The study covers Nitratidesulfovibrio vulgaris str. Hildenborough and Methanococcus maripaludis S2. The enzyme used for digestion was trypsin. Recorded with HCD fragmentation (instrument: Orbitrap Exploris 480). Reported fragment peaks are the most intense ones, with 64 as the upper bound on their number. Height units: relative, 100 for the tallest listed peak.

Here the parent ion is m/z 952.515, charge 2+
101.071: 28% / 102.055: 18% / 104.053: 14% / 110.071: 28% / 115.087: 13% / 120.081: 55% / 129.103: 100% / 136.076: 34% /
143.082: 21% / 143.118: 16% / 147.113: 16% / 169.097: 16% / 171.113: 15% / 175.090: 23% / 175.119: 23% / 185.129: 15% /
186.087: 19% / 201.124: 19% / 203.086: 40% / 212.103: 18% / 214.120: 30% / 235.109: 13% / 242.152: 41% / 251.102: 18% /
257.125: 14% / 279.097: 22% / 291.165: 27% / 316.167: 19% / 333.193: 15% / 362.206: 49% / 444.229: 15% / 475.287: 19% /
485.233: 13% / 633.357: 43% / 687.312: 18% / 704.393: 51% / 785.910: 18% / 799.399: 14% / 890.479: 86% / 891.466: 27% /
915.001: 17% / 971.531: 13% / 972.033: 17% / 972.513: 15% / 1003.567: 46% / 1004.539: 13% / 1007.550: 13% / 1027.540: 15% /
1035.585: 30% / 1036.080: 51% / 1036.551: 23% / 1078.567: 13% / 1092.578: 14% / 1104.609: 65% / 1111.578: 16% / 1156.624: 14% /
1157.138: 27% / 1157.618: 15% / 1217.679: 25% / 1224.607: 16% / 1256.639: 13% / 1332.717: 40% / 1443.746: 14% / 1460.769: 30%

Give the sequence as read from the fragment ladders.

The precursor m/z of 952.515 at charge 2+ translates to a neutral mass of 1903.015 Da.

Stepping through the y ions from the C-terminus, beginning from water plus a proton (19.018):
y1 147.113: +128.095 = K
y3 291.165: +144.052 = a gap that fits G + S (order open)
y4 362.206: +71.041 = A
y5 475.287: +113.081 = L/I
y7 633.357: +158.070 = a gap that fits A + S, or G + T (order open)
y8 704.393: +71.036 = A
y9 890.479: +186.086 = W
y10 1003.567: +113.088 = L/I
y11 1104.609: +101.042 = T
y12 1217.679: +113.070 = L/I
y13 1332.717: +115.038 = D
y14 1460.769: +128.052 = Q
Spacing between the final y ion and MH+: 443.25 = a gap (residues unknown)

b-ion series, N-terminus onward, starting at 1.007 (a proton):
b2 203.086: +202.079 = a gap that fits A + M, or C + V, or D + S, or T + T (order open)
b3 316.167: +113.081 = L/I
b4 444.229: +128.062 = Q
b6 687.312: +243.083 = a gap that fits D + Q, or E + N, or G + W (order open)

Reading, N- to C-terminus: (202.079 Da)LQQDLTLWA(158.070 Da)LA(144.052 Da)K (unresolved stretches are given as masses). L is written for L/I.

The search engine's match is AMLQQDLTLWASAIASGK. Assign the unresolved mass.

202.079 = AM (calculated 202.078)
158.070 = SA (calculated 158.069)
144.052 = SG (calculated 144.053)
The peptide's calculated mass is 1902.987 Da.

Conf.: highly likely, 90%
Fragment annotation:
129.103  y1-H2O
890.479  y9
1104.609  y11
704.393  y8
362.206  y4
1003.567  y10
633.357  y7
242.152  internal LQ
203.086  b2
1332.717  y13
1460.769  y14
101.071  Q immonium
291.165  y3
1217.679  y12
175.090  a2
475.287  y5
316.167  b3
785.910  y15-H2O²⁺
687.312  b6
147.113  y1
444.229  b4
185.129  internal AI
104.053  M immonium
257.125  internal QQ
1443.746  y14-NH3
485.233  internal LQQD